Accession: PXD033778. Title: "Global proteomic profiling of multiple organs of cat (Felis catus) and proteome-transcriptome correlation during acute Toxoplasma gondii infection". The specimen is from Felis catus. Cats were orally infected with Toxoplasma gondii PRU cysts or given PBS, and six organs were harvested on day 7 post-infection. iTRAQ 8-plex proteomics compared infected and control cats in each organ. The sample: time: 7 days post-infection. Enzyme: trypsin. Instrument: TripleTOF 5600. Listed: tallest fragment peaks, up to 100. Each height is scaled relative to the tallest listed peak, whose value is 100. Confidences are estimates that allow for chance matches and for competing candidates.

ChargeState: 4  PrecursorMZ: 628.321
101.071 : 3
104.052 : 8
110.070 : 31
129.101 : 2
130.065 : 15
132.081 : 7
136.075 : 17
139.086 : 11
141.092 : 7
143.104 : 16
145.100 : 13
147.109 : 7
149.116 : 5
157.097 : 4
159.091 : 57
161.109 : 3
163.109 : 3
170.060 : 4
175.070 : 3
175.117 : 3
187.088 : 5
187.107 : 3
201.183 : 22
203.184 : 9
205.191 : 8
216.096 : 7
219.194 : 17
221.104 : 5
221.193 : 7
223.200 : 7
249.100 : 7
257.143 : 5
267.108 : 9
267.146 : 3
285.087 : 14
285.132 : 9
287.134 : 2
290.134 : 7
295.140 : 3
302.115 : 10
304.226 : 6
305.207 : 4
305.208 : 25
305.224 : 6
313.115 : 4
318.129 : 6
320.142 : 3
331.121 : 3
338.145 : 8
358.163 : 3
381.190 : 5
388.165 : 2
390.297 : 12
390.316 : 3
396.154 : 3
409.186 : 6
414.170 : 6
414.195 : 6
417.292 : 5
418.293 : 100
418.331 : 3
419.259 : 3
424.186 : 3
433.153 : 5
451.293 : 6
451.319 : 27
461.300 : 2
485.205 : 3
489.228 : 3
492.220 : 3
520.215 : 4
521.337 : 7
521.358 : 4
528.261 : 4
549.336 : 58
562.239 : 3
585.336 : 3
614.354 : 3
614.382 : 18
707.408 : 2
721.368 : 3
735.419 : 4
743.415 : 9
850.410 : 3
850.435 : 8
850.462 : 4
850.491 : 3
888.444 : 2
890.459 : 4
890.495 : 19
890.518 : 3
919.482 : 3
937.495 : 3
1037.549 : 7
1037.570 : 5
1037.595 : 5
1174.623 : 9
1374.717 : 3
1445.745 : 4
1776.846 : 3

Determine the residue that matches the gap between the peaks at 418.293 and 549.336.
For a gap of 131.043, the match is methionine (M), with residue mass 131.040.

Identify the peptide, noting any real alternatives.
(itraq8)-IMWDSQAAEHFFEYK(itraq8), 99%

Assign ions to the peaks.
451.319  y1
614.382  y2
743.415  y3
890.495  y4
1037.570  y5
1174.623  y6
1374.717  y8
1445.745  y9
888.444  y12(2+)
418.293  b1
549.336  b2
735.419  b3
850.435  b4
919.482  b5-H2O
390.297  a1
521.337  a2
707.408  a3
216.096  SQ internal
249.100  EH-H2O internal
267.108  EH internal
287.134  SQA internal
290.134  MW-CO internal
302.115  WD internal
318.129  MW internal
338.145  AEH internal
409.186  AAEH internal
424.186  FFE internal
433.153  MWD internal
101.071  imm. Q
104.052  imm. M
110.070  imm. H
136.075  imm. Y
159.091  imm. W

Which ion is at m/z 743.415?
Assignment for m/z 743.415: y3, i.e. the last 3 residues (EYK), charge 1+.

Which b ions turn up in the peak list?
b1, b2, b3 and b4.

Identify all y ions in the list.
y1, y2, y3, y4, y5, y6, y8, y9 and y12.